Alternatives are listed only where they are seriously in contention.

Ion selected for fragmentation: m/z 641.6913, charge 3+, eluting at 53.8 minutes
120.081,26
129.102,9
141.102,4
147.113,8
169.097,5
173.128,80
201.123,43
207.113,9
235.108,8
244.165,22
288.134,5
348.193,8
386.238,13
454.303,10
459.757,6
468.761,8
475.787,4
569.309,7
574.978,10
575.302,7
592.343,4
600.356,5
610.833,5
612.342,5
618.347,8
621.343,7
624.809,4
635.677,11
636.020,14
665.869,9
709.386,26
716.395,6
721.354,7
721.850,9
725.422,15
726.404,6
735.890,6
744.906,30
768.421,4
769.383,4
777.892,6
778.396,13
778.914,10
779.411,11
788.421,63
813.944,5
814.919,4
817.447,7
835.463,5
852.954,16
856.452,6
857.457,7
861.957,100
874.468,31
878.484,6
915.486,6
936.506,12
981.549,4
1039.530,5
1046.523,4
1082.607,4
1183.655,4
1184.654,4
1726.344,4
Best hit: APQAKPIETIGTFDPIPK
Probability: 99%
Modifications: none
Precursor error: +0.4 ppm
Share of listed intensity explained: 23%
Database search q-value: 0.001
Protein's organism: Schizosaccharomyces pombe
Residues whose order the peaks leave open: A1-P2, Q3-P6, I7-E8, F13-D14, P15-I16
Matched peaks:
120.081,26 <immonium F>
129.102,9 <y1-H2O>
141.102,4 <a2>
147.113,8 <y1>
169.097,5 <b2>
173.128,80 <?>
201.123,43 <?>
207.113,9 <?>
235.108,8 <?>
244.165,22 <y2>
288.134,5 <?>
348.193,8 <?>
386.238,13 <?>
454.303,10 <y4>
459.757,6 <b9-H2O^2+>
468.761,8 <b9^2+>
475.787,4 <?>
569.309,7 <?>
574.978,10 <?>
575.302,7 <?>
592.343,4 <?>
600.356,5 <?>
610.833,5 <?>
612.342,5 <?>
618.347,8 <?>
621.343,7 <?>
624.809,4 <?>
635.677,11 <?>
636.020,14 <precursor-NH3^3+>
665.869,9 <y12^2+>
709.386,26 <?>
716.395,6 <y6>
721.354,7 <?>
721.850,9 <?>
725.422,15 <?>
726.404,6 <?>
735.890,6 <?>
744.906,30 <?>
768.421,4 <?>
769.383,4 <?>
777.892,6 <?>
778.396,13 <?>
778.914,10 <?>
779.411,11 <?>
788.421,63 <?>
813.944,5 <?>
814.919,4 <?>
817.447,7 <y7>
835.463,5 <b8>
852.954,16 <?>
856.452,6 <y8-H2O>
857.457,7 <?>
861.957,100 <?>
874.468,31 <y8>
878.484,6 <?>
915.486,6 <?>
936.506,12 <b9>
981.549,4 <?>
1039.530,5 <?>
1046.523,4 <?>
1082.607,4 <?>
1183.655,4 <?>
1184.654,4 <?>
1726.344,4 <?>

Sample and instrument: The sample was obtained from Schizosaccharomyces pombe. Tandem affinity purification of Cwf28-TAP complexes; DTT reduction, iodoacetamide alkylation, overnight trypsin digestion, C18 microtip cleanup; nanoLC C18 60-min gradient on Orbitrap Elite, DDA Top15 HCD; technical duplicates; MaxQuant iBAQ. The sample was digested using trypsin. The peptide ions were fragmented by HCD; the mass spectrometer was LTQ Orbitrap Elite.